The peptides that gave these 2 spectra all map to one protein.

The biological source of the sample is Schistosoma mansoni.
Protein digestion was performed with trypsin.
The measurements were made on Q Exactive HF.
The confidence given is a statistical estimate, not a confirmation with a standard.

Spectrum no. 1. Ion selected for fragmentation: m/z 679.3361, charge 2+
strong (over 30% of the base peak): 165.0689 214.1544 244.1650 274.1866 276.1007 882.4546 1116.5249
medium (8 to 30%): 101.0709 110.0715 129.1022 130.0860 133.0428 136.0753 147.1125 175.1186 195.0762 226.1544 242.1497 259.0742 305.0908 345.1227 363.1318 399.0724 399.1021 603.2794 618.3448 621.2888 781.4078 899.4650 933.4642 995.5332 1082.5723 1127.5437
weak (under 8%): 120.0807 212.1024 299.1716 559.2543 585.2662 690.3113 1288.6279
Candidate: M(ox)QSITYSSSIPK, probability 99%
Assigned peaks:
ion	m/z
imm(Q)	101.0709
y1-H2O+	129.1022
y1-NH3+	130.0860
imm(Y)	136.0753
y1+	147.1125
b2-CH4SO+	212.1024
y2-H2O+	226.1544
y2+	244.1650
b2-NH3+	259.0742
b2+	276.1007
b3-H2O+	345.1227
b3+	363.1318
b5-H2O+	559.2543
y6+	618.3448
y7+	781.4078
y8+	882.4546
y9+	995.5332
y10+	1082.5723

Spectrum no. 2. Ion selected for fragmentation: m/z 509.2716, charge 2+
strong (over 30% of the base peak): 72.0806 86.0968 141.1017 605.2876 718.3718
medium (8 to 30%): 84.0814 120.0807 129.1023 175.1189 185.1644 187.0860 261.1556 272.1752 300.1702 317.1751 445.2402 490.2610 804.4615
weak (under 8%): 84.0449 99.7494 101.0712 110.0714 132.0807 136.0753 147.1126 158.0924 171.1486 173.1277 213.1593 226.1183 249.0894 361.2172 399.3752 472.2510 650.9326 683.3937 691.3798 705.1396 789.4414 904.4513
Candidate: LWIDEVSR, probability 99%
Assigned peaks:
ion	m/z
imm(V)	72.0806
imm(E-H2O)	84.0449
imm(L/I)	86.0968
y1-NH3+	158.0924
y1+	175.1189
a2+	272.1752
b2+	300.1702
y3+	361.2172
y4-H2O+	472.2510
y4+	490.2610
y5+	605.2876
y6+	718.3718
y7+	904.4513

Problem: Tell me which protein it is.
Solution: Putative synapsin (A0A3Q0KL50).

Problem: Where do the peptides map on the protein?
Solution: LWIDEVSR (414-421), MQSITYSSSIPK (473-484).

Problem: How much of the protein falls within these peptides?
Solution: The sequence coverage is 20 of 783 residues, equal to 3%.